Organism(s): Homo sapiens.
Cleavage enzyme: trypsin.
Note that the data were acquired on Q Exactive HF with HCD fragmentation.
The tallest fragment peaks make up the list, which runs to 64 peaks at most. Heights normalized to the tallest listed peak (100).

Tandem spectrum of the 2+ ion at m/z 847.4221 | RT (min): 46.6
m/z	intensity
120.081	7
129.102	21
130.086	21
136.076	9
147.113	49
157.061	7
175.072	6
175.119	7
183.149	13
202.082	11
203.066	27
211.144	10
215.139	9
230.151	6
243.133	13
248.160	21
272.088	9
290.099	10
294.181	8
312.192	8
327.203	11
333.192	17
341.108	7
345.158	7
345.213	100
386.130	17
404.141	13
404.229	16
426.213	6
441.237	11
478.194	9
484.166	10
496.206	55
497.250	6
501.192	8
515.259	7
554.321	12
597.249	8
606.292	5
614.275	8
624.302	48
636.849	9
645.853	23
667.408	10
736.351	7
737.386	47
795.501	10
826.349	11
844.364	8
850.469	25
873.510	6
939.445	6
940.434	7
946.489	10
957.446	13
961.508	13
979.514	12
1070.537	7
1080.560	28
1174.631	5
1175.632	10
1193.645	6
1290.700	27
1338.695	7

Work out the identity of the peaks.
y_1+	147.113
y_2+	248.160
y_3+	345.213
y_4+	496.206
y_5+	624.302
y_6+	737.386
y_7+	850.469
y_8+	979.514
y_9+	1080.560
y_10+	1193.645
y_11+	1290.700
y_11++	645.853
b_2+	203.066
b_3+	290.099
b_4+	404.141
b_5+	501.192
b_6+	614.275
b_8+	844.364
b_9+	957.446
b_10+	1070.537
y_1-H2O+	129.102
y_1-NH3+	130.086
y_2-H2O+	230.151
y_3-H2O+	327.203
y_4-H2O+	478.194
y_5-H2O+	606.292
y_8-H2O+	961.508
y_10-H2O+	1175.632
y_11-H2O++	636.849
b_3-H2O+	272.088
b_4-H2O+	386.130
b_5-NH3+	484.166
b_6-NH3+	597.249
b_9-H2O+	939.445
b_9-NH3+	940.434
a_2+	175.072
internal-PL-CO	183.149
internal-SN	202.082
internal-PL	211.144
internal-LT	215.139
internal-EI	243.133
internal-PLT-H2O	294.181
internal-PLT	312.192
internal-PLTE	441.237
internal-PLTEI	554.321

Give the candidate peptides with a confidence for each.
  SDSNPLTEILKC(triox)PTK (confidence 0.90)

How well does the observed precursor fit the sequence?
The error is +3.3 ppm relative to the theoretical m/z of 847.4193.

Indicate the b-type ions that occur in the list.
b2, b3, b4, b5, b6, b8, b9 and b10.